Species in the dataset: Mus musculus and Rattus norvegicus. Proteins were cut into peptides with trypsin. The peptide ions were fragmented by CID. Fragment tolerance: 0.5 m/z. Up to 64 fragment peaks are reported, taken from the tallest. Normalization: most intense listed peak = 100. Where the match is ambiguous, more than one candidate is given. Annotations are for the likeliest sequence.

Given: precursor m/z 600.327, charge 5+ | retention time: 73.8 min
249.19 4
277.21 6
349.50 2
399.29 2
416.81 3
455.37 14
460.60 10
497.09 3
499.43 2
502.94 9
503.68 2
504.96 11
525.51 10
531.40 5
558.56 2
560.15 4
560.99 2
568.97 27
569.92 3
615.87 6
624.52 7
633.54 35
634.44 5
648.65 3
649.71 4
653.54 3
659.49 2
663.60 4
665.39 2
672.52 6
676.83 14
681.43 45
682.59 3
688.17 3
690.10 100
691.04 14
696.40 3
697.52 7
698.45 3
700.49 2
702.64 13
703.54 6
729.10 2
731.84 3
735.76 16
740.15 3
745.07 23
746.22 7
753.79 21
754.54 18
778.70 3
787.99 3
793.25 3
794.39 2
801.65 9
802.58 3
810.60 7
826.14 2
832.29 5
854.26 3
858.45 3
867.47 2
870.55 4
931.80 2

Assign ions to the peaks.
399.29 [y3] | 697.52 [y6] | 455.37 [y8²⁺] | 504.96 [y9²⁺] | 568.97 [y10²⁺] | 633.54 [y11²⁺] | 690.10 [y12²⁺] | 460.60 [y12³⁺] | 854.26 [y15²⁺] | 702.64 [y18³⁺] | 735.76 [y19³⁺] | 277.21 [b2] | 665.39 [b5] | 753.79 [b12²⁺] | 745.07 [b12-H2O²⁺] | 801.65 [b13-H2O²⁺] | 249.19 [a2] | 698.45 [y6 M+1]

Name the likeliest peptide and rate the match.
YLIDC[+57.0215]EVERINTILEQVVILGKHSR 99%

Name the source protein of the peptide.
Glutamate receptor 3 (Gria3, Q9Z2W9, Mus musculus), residues 211 to 235 (other genes whose proteins hold it: 1).